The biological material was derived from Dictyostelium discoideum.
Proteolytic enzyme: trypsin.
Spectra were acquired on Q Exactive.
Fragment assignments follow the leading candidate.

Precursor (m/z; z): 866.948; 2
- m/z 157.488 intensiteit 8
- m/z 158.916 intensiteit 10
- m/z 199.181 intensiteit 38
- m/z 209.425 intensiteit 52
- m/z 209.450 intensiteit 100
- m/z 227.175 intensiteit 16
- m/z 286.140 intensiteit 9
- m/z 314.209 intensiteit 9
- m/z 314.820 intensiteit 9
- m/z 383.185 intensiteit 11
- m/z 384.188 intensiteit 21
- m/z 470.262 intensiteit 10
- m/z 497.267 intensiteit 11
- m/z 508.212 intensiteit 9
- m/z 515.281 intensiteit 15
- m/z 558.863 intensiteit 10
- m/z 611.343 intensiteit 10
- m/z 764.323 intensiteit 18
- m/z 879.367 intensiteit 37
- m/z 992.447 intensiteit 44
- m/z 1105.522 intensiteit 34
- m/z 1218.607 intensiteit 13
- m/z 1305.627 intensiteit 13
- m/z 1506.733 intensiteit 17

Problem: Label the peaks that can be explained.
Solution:
199.181 → a2
227.175 → b2
314.209 → b3
470.262 → int. ILDQ
497.267 → b5-H2O
508.212 → y4
515.281 → b5
611.343 → b6-NH3
764.323 → y6
879.367 → y7
992.447 → y8
1105.522 → y9
1218.607 → y10
1305.627 → y11
1506.733 → y13

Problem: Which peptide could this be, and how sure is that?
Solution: IISNSLILDQQC[Carbamidomethyl]SNK (confident, 99%)

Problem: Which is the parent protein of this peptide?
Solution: Lysozyme D (alyD-1, Q556Y7), residues 234 to 248.

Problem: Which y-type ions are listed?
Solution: y4, y6, y7, y8, y9, y10, y11 and y13.

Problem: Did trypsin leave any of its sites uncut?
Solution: No site was missed.